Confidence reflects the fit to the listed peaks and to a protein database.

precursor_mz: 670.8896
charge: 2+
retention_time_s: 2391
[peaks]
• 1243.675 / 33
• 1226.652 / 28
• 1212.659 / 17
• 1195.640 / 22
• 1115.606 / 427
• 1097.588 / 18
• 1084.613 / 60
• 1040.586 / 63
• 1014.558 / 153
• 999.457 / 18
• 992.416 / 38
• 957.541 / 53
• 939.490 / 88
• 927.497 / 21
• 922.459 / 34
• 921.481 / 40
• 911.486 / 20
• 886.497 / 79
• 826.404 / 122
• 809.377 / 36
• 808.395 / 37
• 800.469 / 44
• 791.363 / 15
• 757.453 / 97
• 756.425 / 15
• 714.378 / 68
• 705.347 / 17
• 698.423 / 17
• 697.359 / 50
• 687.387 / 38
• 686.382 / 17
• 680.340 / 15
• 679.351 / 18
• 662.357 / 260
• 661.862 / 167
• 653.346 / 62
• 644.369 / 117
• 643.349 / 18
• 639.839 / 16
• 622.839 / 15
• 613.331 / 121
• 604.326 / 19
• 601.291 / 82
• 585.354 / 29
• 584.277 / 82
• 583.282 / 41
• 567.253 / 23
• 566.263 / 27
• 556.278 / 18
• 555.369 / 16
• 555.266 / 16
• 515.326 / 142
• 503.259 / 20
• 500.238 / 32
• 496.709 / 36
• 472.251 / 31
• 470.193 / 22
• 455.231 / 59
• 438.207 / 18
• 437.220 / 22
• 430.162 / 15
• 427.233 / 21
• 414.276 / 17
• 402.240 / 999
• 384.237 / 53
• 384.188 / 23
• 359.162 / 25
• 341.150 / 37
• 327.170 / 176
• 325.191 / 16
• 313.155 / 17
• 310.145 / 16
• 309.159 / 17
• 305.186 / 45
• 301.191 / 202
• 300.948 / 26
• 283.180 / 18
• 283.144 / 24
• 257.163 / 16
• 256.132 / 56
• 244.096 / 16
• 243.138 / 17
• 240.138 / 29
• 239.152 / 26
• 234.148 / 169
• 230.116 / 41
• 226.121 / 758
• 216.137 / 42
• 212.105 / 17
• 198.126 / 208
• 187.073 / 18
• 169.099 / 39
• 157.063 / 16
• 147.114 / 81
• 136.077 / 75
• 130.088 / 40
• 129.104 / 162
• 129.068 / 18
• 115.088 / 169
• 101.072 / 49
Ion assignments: y1 +K at 147.114, y3 +PG at 301.191, y4 +L at 414.276, y7 +IGN at 698.423, y11 at 1084.613, y12 +Q at 1212.659, b2 +KQ at 257.163, b6 at 643.349, b7 +I at 756.425, b9 +GN at 927.497, b10 +L at 1040.586, y1-H2O at 129.104, y1-NH3 at 130.088, y3-H2O at 283.180, y12-NH3 at 1195.640, b2-H2O at 239.152, b2-NH3 at 240.138, b3-NH3 at 327.170, b4-NH3 at 384.188, Q immonium at 101.072
Proposed peptide: KQSGLEIGNLPGK
Est. probability: 99%
Modified residues: none | Calculated mass: 1339.7460 Da | Matched intensity: 15% | Observed mass: 1339.765 Da | Order not fixed by the main ion series: S3-E6, G8-N9, P11-G12

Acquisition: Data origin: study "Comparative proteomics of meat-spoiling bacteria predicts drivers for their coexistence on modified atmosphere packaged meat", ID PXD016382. Sample details: material: bacterial cells; medium: meat simulation medium; time: exponential growth phase. Enzyme used for proteolysis: trypsin. Spectra from Q Exactive HF-X, fragmentation method HCD.